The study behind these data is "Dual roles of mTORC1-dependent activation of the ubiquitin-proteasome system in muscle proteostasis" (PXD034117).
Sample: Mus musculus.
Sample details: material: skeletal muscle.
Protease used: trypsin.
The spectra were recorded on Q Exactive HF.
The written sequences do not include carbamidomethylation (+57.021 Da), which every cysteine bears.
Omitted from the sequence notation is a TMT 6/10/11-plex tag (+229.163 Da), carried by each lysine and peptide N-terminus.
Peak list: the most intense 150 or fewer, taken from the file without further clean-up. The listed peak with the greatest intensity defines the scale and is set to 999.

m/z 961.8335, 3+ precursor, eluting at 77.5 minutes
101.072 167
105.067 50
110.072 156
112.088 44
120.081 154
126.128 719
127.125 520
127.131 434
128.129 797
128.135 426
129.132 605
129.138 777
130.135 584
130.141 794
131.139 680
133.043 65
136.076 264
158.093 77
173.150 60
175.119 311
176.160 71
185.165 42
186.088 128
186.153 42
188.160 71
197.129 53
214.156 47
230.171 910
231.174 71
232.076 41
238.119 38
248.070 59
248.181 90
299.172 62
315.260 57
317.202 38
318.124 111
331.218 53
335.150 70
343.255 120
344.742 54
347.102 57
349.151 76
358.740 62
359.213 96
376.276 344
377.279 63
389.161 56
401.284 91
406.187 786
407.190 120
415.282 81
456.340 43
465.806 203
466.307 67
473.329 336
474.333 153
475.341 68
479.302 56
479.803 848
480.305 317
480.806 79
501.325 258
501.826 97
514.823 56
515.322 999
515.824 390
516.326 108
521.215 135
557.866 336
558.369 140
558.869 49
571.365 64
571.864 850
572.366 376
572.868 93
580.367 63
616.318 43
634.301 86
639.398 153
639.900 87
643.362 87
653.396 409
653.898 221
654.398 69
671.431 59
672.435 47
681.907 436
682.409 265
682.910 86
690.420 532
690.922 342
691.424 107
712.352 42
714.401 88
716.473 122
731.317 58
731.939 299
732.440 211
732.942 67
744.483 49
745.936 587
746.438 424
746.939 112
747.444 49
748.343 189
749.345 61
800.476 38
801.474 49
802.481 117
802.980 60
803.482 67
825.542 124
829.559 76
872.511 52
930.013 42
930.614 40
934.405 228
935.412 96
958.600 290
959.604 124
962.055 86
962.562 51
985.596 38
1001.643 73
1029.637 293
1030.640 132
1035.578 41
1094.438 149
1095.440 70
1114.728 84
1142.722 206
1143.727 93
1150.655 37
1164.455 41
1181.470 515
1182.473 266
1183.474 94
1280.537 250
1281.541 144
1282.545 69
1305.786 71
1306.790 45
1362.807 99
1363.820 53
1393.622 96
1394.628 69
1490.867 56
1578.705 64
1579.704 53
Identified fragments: 101.072: Imm-Q | 112.088: Imm-R-NH3 | 126.128: tag reporter | 127.125: tag reporter | 127.131: tag reporter | 128.129: tag reporter | 128.135: tag reporter | 129.132: tag reporter | 129.138: tag reporter | 130.135: tag reporter | 130.141: tag reporter | 131.139: tag reporter | 133.043: Imm-C(cam) | 136.076: Imm-Y | 158.093: y1-NH3 | 175.119: y1 | 186.088: internal GQ | 230.171: tag ion | 231.174: tag ion M+1 | 232.076: internal AC | 248.070: internal SC | 299.172: internal GQL | 318.124: y2-NH3 | 331.218: a1 | 335.150: y2 | 347.102: internal CGE | 349.151: internal YGQ | 358.740: b2²⁺ | 359.213: b1 | 389.161: y3-NH3 | 406.187: y3 | 407.190: y3 M+1 | 415.282: b3²⁺ | 479.803: b4²⁺ | 480.305: b4²⁺ M+1 | 480.806: b4²⁺ M+2 | 515.322: b5²⁺ | 515.824: b5²⁺ M+1 | 516.326: b5²⁺ M+2 | 521.215: y4 | 571.864: b6²⁺ | 572.366: b6²⁺ M+1 | 572.868: b6²⁺ M+2 | 634.301: y5 | 653.396: b7²⁺ | 653.898: b7²⁺ M+1 | 654.398: b7²⁺ M+2 | 671.431: internal KLEA | 672.435: internal KLEA M+1 | 681.907: b8²⁺ | 682.409: b8²⁺ M+1 | 682.910: b8²⁺ M+2 | 716.473: b2 | 731.317: y6-NH3 | 745.936: b9²⁺ | 746.438: b9²⁺ M+1 | 746.939: b9²⁺ M+2 | 747.444: b9²⁺ M+3 | 748.343: y6 | 749.345: y6 M+1 | 802.481: b10²⁺ | 802.980: b10²⁺ M+1 | 803.482: b10²⁺ M+2 | 829.559: b3 | 934.405: y8 | 935.412: y8 M+1 | 958.600: b4 | 959.604: b4 M+1 | 1001.643: a5 | 1029.637: b5 | 1030.640: b5 M+1 | 1094.438: y9 | 1095.440: y9 M+1 | 1114.728: a6 | 1142.722: b6 | 1143.727: b6 M+1 | 1181.470: y10 | 1182.473: y10 M+1 | 1183.474: y10 M+2 | 1280.537: y11 | 1281.541: y11 M+1 | 1282.545: y11 M+2 | 1305.786: b7 | 1306.790: b7 M+1 | 1362.807: b8 | 1363.820: b8 M+1 | 1393.622: y12 | 1394.628: y12 M+1 | 1490.867: b9 | 1578.705: y14 | 1579.704: y14 M+1
Sequence: EKLEALYGQLVSCGENLDACR
Certainty: confident, 99%
Formula: C117[13C]8H205N31[15N]2O40S2
Mass error: +4.0 ppm
Explained intensity: 77%
Bonds covered: 19 of 20
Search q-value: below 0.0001
From protein: Fibronectin type III and SPRY domain-containing protein 2 (Fsd2, Q8BZ52)
Location: 250-270
Taxon: Mus musculus